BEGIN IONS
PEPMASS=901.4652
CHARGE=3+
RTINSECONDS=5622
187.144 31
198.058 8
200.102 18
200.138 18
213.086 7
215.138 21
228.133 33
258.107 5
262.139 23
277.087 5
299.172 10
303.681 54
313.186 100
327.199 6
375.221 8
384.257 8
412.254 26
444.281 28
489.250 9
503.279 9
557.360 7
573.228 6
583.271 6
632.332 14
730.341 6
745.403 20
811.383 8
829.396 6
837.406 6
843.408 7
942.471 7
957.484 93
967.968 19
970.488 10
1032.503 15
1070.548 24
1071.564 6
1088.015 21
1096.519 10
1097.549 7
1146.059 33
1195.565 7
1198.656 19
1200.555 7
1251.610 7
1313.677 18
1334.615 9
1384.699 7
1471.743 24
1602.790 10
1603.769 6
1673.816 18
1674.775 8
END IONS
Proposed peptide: LAQVVQENFAMSADKLPDIEQIDK [confident, 99%]
Formula: C118H192N30O40S; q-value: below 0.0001; Protein's organism: Streptococcus mutans; Residues whose order the peaks leave open: L1-Q3, N8-F9, P17-D18, D23-K24
Peaks accounted for: 200.102 -> internal AQ; 200.138 -> internal QV-CO; 213.086 -> internal PD; 228.133 -> internal QV; 258.107 -> internal QE; 262.139 -> y2; 299.172 -> internal AQV; 313.186 -> b3; 327.199 -> internal QVV; 375.221 -> y3; 384.257 -> a4; 412.254 -> b4; 503.279 -> y4; 583.271 -> internal PDIEQ; 632.332 -> y5; 745.403 -> y6; 837.406 -> y15^2; 843.408 -> y7-NH3; 957.484 -> y8; 967.968 -> y17^2; 970.488 -> b18-H2O^2; 1032.503 -> y18^2; 1070.548 -> y9; 1088.015 -> y19-NH3^2; 1096.519 -> y19^2; 1146.059 -> y20^2; 1198.656 -> y10; 1313.677 -> y11; 1384.699 -> y12; 1471.743 -> y13; 1602.790 -> y14; 1673.816 -> y15

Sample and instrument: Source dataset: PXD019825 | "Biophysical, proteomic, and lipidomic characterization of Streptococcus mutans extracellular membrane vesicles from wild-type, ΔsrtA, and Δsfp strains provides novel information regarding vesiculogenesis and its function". Origin (species): Streptococcus mutans serotype C. Protease: trypsin. Acquisition instrument: Q Exactive HF.